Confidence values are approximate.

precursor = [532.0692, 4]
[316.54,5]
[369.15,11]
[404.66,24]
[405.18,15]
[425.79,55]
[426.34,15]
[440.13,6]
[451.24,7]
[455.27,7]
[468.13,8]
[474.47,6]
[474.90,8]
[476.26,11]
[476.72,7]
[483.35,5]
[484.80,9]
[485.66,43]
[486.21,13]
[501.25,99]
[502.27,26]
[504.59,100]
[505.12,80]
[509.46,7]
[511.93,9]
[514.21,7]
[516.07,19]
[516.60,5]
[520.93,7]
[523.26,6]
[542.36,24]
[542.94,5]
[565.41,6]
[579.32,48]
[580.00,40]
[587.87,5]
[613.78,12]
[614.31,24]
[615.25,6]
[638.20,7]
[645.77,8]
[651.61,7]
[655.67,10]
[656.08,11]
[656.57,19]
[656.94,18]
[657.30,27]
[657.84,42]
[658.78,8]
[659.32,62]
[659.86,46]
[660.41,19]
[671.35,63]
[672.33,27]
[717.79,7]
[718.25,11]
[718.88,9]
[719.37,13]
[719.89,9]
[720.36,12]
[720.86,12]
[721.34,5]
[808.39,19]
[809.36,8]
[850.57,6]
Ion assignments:
  369.15 b_1 2+
  404.66 y_7 2+
  425.79 b_2 2+
  484.80 y_8 2+
  485.66 b_7 3+
  501.25 y_4
  502.27 y_4 13C
  504.59 b_8 3+
  579.32 b_5 2+
  614.31 y_5
  615.25 y_5 13C
  638.20 y_11 2+
  659.32 b_6 2+
  671.35 y_6
  672.33 y_6 13C
  718.88 b_7-H2O 2+
  808.39 y_7
  809.36 y_7 13C
  850.57 b_2
Proposed peptides:
  [+304.2071]-K[+304.2071]LPPLC[+57.0215]HGLPTQR, 99%
PTMs: a TMTpro tag on the N-terminus, a TMTpro tag on K1 and carbamidomethylation on C6
Molecular formula: C83[13C]14H163N23[15N]4O23S
Intensity explained: 51%
Bond coverage: 7 of 12
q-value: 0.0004
Taxon: Homo sapiens
Order not fixed by the main ion series: P3-L5, P10-R13

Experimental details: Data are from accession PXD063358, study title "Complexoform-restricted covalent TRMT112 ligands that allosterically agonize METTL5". Taxonomy: Homo sapiens. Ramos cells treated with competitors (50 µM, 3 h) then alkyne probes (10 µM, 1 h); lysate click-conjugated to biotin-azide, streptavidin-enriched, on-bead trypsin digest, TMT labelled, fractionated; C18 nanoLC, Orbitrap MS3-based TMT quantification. Sample conditions: strain: Ramos; material: cells; extract: streptavidin enrichment of probe-labelled proteins (protein-directed ABPP); method: TMT multiplex, MS3, Orbitrap; multiplexed conditions: DMSO or competitors FWG-1A, FWG-1B, FWG-2A, FWG-2B (50 µM, 3 h) followed by alkyne probes FWG-3A, FWG-3B, FWG-4A, FWG-4B (10 µM, 1 h); fraction: 01. Cleavage enzyme: trypsin. The technique used to fragment the peptides was CID. Low-resolution MS/MS; allow 0.5 m/z on fragment masses.